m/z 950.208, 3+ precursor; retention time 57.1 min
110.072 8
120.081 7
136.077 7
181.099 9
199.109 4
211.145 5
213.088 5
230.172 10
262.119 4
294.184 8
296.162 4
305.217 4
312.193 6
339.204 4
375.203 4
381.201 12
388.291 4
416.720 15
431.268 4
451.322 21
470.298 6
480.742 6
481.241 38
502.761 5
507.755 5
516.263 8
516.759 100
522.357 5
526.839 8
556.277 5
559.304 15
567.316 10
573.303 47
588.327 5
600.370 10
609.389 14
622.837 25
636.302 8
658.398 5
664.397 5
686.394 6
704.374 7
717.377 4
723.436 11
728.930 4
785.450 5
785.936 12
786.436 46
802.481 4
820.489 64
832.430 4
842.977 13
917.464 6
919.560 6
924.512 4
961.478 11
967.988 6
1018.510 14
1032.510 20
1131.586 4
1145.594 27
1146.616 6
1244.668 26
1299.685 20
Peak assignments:
mz,ion
451.32,y1+
522.36,y2+
609.39,y3+
723.44,y4+
820.49,y5+
919.56,y6+
567.32,b2+
704.37,b3+
381.20,b4++
832.43,b5+
416.72,b5++
961.48,b6+
481.24,b6++
1032.51,b7+
516.76,b7++
1145.59,b8+
573.30,b8++
1244.67,b9+
622.84,b9++
802.48,y5-H2O+
507.76,b7-H2O++
181.10,int(PT-H2O)
199.11,int(PT)
262.12,int(FN)
294.18,int(PTL-H2O)
312.19,int(PTL)
375.20,int(LFN)
686.39,int(PTLFNL)
110.07,imm H
120.08,imm F
305.22,cleaved tag
Possible peptides:
1) [+304.2071]-FDHGAEAIVPTLFNLVPNSAK[+304.2071], 99%
Chemical formula: C119[13C]14H208N28[15N]4O36; Calculated monoisotopic mass: 2847.5780 Da; Share of listed intensity explained: 66%; Bonds covered: 14 of 20; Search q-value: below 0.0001; Protein: CLIP-associating protein 2 (Clasp2, Q8BRT1); Location: 177-197; Organism: Mus musculus; Measured neutral mass: 2847.602 Da

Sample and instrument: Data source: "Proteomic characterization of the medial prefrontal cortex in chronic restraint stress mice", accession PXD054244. This sample is of Mus musculus origin. Recorded for this sample: material: medial prefrontal cortex. Proteins were subjected to digestion with trypsin. Tandem mass spectra were obtained on Orbitrap Fusion Lumos.